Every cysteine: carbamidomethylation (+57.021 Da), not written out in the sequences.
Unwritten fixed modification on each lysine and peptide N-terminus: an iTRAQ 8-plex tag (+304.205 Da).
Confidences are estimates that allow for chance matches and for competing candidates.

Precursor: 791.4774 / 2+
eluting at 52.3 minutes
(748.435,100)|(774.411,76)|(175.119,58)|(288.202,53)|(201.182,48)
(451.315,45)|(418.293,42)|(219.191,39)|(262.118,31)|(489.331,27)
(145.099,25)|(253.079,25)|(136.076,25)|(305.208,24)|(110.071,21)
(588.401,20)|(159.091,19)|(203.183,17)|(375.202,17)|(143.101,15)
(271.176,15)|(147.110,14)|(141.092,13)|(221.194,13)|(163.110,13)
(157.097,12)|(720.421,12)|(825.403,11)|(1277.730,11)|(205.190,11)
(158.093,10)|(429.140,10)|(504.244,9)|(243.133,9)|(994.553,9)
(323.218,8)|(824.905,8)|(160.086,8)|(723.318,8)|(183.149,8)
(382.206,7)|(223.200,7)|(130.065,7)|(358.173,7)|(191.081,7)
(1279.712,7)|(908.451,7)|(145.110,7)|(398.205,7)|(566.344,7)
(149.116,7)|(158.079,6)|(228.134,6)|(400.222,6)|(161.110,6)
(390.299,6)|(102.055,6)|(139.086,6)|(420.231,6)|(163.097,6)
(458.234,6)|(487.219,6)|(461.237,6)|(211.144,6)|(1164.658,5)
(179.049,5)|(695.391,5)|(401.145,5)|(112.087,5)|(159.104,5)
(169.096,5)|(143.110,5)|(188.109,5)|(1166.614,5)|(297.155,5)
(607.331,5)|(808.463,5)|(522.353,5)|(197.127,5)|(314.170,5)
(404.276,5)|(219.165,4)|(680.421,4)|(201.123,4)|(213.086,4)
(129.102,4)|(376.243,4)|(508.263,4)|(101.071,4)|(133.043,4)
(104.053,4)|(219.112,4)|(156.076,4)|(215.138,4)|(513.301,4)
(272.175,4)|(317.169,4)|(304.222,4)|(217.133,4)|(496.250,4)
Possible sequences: {"LAVWIEDK": "99%"}
Mods: only the fixed ones | Molecular formula: C60[13C]14H120N16[15N]2O19 | Monoisotopic mass: 1580.9388 Da | Error: +0.9 ppm | Explained intensity: 16% | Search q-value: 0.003 | Measured neutral mass: 1580.940 Da | Peptide ends: one end was not made by the enzyme | Residues the ladder does not order: none
Peak labels:
- 102.055: imm E
- 159.091: imm W
- 390.299: a(1)
- 418.293: b(1)
- 451.315: y(1)
- 489.331: b(2)
- 566.344: y(2)
- 588.401: b(3)
- 695.391: y(3)
- 808.463: y(4)
- 994.553: y(5)
- 1164.658: y(7)

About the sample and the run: Organism(s): Penaeus vannamei. Experimental condition: material: hepatopancreas; treatment: white spot syndrome virus infection; time: 12 h post infection. Cleaved with trypsin. The peptides were measured on Q Exactive HF.